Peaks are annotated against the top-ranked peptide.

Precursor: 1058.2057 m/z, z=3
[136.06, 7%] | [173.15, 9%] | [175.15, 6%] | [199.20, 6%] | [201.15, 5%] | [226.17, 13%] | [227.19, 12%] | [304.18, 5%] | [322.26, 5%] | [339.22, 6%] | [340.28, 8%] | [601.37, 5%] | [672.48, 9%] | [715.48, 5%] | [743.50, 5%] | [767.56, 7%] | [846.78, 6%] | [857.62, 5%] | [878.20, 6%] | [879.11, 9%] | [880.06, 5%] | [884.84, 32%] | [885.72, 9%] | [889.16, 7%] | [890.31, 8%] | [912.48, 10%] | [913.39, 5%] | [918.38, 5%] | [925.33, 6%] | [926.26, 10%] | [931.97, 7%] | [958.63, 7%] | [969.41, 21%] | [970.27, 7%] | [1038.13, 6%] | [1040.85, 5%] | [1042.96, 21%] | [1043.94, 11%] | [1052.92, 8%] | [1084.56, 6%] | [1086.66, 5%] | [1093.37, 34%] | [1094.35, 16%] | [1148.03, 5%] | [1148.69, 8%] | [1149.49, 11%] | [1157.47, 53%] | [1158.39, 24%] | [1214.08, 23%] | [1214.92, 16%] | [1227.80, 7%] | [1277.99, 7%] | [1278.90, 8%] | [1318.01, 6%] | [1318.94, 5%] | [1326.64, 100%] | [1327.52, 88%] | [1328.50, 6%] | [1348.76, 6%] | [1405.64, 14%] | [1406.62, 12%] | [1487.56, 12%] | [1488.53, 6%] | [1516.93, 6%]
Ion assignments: 136.06 is Y immonium, 173.15 is a2+, 175.15 is y1+, 201.15 is b2+, 601.37 is b6-H2O+, 767.56 is y14++, 884.84 is y25+++, 912.48 is y26-H2O+++ or y26-NH3+++, 918.38 is y26+++, 925.33 is y18++, 969.41 is y19++, 1042.96 is y20++, 1093.37 is y21++, 1148.03 is y22-H2O++, 1157.47 is y22++, 1214.08 is y23++, 1277.99 is y24++, 1326.64 is y25++, 1348.76 is b26++, 1405.64 is y27++, 1516.93 is y14-NH3+
Candidates, best first:
1. SIYGTPQIQTFSASSAGTQAYIRPLGQSSR (99%)
Mods: none; Formula: C138H218N40O46; Theoretical neutral mass: 3171.5949 Da; Explained intensity: 47%; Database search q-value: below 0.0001; Organism: Toxoplasma gondii; Observed mass: 3171.595 Da; Residues the ladder does not order: S1-I2, A13-A16, G17-G26, Q27-S29

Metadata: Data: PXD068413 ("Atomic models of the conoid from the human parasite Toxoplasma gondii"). Derived from Toxoplasma gondii. For digestion, trypsin was used. Note that the instrument was Orbitrap Eclipse. Fragment m/z values are accurate only to about 0.5.